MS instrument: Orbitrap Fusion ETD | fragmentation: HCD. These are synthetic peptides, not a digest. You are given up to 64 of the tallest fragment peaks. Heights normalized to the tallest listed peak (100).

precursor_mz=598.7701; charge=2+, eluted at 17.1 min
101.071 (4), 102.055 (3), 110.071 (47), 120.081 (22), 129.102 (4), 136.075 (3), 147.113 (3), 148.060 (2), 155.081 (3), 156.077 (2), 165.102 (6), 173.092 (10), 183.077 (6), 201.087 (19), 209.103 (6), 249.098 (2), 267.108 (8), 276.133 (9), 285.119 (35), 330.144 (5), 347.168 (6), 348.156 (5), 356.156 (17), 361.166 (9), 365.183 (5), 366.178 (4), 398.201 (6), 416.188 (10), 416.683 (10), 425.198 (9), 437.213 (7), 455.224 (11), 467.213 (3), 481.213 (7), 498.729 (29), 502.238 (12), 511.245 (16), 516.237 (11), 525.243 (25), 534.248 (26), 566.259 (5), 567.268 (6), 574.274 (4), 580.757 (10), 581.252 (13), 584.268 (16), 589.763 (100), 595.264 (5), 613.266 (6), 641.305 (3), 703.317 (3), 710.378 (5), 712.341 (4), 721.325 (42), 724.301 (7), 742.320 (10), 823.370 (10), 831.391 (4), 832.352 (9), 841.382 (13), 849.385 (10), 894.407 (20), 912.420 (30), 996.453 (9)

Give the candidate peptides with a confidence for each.
EAFQHEVAHE
Confidence: firm
Close rivals: none in contention

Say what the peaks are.
589.763: parent-H2O²⁺ | 110.071: immonium H | 721.325: y6 | 285.119: y2 | 912.420: b8 | 498.729: y8²⁺ | 534.248: y9²⁺ | 525.243: b9²⁺ | 120.081: immonium F | 894.407: b8-H2O | 201.087: b2 | 356.156: y3 | 584.268: y5 | 841.382: b7 | 455.224: y4 | 516.237: b9-H2O²⁺ | 823.370: b7-H2O | 173.092: a2 | 742.320: b6 | 416.683: y7-NH3²⁺ | 416.188: y7-H2O²⁺ | 849.385: y7 | 832.352: y7-NH3 | 361.166: y6²⁺ | 276.133: int. FQ | 425.198: y7²⁺ | 996.453: y8 | 267.108: y2-H2O | 724.301: b6-H2O | 437.213: y4-H2O | 183.077: b2-H2O | 613.266: b5 | 209.103: int. AH | 347.168: int. AFQ | 330.144: b3-H2O | 348.156: b3 | 595.264: b5-H2O | 566.259: y5-H2O | 366.178: int. HEV | 101.071: immonium Q | 703.317: y6-H2O | 102.055: a1 | 148.060: y1